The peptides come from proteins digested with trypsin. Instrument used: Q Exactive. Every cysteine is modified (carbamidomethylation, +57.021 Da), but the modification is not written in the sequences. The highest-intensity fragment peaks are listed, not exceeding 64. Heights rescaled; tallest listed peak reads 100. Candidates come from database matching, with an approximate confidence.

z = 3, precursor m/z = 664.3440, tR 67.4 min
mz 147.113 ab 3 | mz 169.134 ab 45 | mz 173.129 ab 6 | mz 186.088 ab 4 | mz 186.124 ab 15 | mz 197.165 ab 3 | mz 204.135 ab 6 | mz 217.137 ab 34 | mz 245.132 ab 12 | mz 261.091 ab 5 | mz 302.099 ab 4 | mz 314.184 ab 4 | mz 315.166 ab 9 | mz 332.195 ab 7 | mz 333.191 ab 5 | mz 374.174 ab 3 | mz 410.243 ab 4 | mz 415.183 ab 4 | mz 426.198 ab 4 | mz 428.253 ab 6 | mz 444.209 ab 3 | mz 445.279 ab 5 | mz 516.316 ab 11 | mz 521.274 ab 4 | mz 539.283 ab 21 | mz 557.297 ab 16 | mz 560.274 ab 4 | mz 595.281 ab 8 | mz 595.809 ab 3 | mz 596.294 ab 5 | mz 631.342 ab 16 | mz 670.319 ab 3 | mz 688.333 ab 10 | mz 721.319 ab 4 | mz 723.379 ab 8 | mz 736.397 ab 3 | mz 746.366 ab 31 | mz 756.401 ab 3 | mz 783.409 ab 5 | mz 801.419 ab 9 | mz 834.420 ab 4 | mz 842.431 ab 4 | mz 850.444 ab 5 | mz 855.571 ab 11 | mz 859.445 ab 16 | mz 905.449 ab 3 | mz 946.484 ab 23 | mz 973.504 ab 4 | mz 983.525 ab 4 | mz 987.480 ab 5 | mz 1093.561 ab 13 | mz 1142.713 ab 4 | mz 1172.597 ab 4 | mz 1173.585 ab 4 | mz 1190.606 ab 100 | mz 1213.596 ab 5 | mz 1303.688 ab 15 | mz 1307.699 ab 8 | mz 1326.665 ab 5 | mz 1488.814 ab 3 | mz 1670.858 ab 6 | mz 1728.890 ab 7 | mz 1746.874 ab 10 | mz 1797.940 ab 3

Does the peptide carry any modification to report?
None.

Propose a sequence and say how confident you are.
LMEEGKLPFSIDDALQGK, probability 0.99

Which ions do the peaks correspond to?
* 147.113 = y1
* 186.124 = y2-H2O
* 204.135 = y2
* 217.137 = a2
* 245.132 = b2
* 261.091 = int. ME
* 302.099 = int. DDA
* 314.184 = y3-H2O
* 315.166 = y3-NH3
* 332.195 = y3
* 374.174 = b3
* 415.183 = int. IDDA
* 428.253 = y4-NH3
* 444.209 = int. EEGK
* 445.279 = y4
* 516.316 = y5
* 560.274 = int. PFSID
* 595.809 = y11²⁺
* 631.342 = y6
* 670.319 = b6-H2O
* 688.333 = b6
* 736.397 = y14-NH3²⁺
* 746.366 = y7
* 783.409 = b7-H2O
* 801.419 = b7
* 842.431 = y8-NH3
* 859.445 = y8
* 946.484 = y9
* 1093.561 = y10
* 1172.597 = y11-H2O
* 1173.585 = y11-NH3
* 1190.606 = y11
* 1303.688 = y12
* 1488.814 = y14
* 1728.890 = y16-H2O
* 1746.874 = y16
Apparently also in the isolation window: ANDTVKIDLATGKIDDFIKFDTGR/4 at m/z 664.10, with b2 186.088, y3 333.191, y5 595.281, y6 723.379, y11 1326.665, b16 1670.858